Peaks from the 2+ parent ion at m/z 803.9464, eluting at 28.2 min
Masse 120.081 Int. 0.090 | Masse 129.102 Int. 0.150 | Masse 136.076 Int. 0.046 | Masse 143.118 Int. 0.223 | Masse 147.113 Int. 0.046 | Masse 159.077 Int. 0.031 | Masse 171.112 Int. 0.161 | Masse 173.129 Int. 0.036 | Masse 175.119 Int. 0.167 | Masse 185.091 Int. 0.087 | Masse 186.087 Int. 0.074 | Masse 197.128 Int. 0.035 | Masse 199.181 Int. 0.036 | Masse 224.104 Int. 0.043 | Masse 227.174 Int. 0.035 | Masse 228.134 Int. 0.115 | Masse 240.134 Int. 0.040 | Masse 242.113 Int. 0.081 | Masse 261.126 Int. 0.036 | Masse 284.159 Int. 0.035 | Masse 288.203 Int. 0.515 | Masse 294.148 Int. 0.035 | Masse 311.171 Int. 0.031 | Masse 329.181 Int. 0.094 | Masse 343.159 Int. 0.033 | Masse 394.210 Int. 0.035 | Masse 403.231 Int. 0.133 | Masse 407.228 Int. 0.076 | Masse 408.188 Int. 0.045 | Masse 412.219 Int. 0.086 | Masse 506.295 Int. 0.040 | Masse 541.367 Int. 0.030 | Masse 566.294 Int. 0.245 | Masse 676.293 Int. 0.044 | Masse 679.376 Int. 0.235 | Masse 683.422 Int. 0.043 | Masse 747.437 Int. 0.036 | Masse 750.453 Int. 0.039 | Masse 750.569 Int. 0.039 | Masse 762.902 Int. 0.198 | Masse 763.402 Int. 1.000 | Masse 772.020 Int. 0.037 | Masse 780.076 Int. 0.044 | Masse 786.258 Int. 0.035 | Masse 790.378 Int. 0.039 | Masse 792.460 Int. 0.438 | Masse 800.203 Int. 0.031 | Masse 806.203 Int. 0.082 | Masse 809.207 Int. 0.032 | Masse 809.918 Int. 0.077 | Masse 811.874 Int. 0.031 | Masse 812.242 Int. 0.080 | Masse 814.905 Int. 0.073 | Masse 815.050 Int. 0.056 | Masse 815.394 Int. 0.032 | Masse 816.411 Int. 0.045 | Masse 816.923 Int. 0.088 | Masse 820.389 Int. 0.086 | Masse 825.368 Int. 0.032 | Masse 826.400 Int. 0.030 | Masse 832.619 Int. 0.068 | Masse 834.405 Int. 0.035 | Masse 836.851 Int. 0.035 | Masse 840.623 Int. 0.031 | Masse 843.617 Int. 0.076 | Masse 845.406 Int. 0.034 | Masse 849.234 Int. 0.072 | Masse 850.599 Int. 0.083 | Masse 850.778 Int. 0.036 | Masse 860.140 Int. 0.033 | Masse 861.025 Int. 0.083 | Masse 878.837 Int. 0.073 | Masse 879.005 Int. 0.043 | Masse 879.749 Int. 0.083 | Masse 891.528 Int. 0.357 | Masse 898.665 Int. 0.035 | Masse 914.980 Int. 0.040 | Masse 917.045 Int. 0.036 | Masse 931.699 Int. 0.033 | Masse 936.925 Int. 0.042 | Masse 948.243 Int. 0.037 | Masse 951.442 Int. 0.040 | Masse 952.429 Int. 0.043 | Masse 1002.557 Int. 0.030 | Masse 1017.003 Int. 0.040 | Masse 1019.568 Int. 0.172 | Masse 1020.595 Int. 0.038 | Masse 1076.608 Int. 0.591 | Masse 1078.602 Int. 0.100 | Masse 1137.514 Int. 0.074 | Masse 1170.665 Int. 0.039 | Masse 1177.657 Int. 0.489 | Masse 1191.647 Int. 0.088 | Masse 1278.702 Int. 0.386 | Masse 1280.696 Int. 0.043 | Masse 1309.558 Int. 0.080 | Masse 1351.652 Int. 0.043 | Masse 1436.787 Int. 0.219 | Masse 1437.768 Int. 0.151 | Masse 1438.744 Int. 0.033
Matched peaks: y1 +R = 175.12; y2 +L = 288.20; y3 +D = 403.23; y4 +Y = 566.29; y5 +L = 679.38; y6 +L = 792.46; y7 +V = 891.53; y9 +GQ = 1076.61; y10 +T = 1177.66; y11 +T = 1278.70; b2 +AV = 171.11; b3 +G = 228.13; b4 +T = 329.18; y8-NH3 = 1002.56; b4-H2O = 311.17; b5-H2O = 412.22; a2 = 143.12; int. GT = 159.08; int. GQ = 186.09; int. LL-CO = 199.18; int. LL = 227.17; Imm-Y = 136.08
Possible identities: {"AVGTTTGQVLLYDLR": "99%"}
Chemical formula: C71H119N19O23
Calculated monoisotopic mass: 1605.8726 Da
Explained intensity: 45%
Bond coverage: 12 of 14
Species: Homo sapiens
Neutral mass: 1605.878 Da
Residues whose order the peaks leave open: A1-V2, G7-Q8

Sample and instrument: Organism of origin: Homo sapiens. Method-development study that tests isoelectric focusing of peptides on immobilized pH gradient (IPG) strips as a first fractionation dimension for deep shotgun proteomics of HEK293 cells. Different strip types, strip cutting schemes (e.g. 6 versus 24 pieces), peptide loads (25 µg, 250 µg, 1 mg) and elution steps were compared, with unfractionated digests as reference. Fragmented by HCD.